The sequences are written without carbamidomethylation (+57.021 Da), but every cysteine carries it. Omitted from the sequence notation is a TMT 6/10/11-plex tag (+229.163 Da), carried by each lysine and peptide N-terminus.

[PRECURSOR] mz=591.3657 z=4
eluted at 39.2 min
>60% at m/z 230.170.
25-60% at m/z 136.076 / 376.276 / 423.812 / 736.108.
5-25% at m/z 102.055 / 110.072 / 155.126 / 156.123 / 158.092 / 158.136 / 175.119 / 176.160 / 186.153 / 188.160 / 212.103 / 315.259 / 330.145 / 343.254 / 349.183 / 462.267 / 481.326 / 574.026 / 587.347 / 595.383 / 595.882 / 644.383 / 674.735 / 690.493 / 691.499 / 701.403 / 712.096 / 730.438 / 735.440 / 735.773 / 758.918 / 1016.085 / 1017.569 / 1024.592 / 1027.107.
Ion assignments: 376.28: y1+ +K, 423.81: y3++ +LK, 481.33: y4++ +D, 595.38: y6++ +ID, 343.25: b1+ +L, 644.38: b4+ +TAE, 701.40: b5+ +G, 587.35: b7++ +KD, 758.92: b10++ +IDD, 315.26: a1+, 102.06: immonium E, 230.17: whole tag, 595.88: y6++ iso1
Match: LTAEGKDIDDLKK
Confidence: high
Mods: only the fixed ones | Chemical formula: C94[13C]16H188N20[15N]4O31 | Monoisotopic mass: 2361.4291 Da | Matched intensity: 53% | Bonds covered: 7 of 12 | From protein: Leucine-rich single-pass membrane protein 1 (Lsmem1, Q3UQS2) | Location: 99-111 | Observed mass: 2361.434 Da

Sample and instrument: Sample source (organism): Mus musculus. Conditions of this sample: strain: C57BL/6 background; material: tibialis anterior muscle; health: mixed: healthy and Duchenne muscular dystrophy models; multiplexed genotypes: wild type, mdx, mdx52 (3 mice each); fraction: IEF fraction 68. The protein sample was treated with trypsin for digestion. Acquired on Q Exactive with HCD.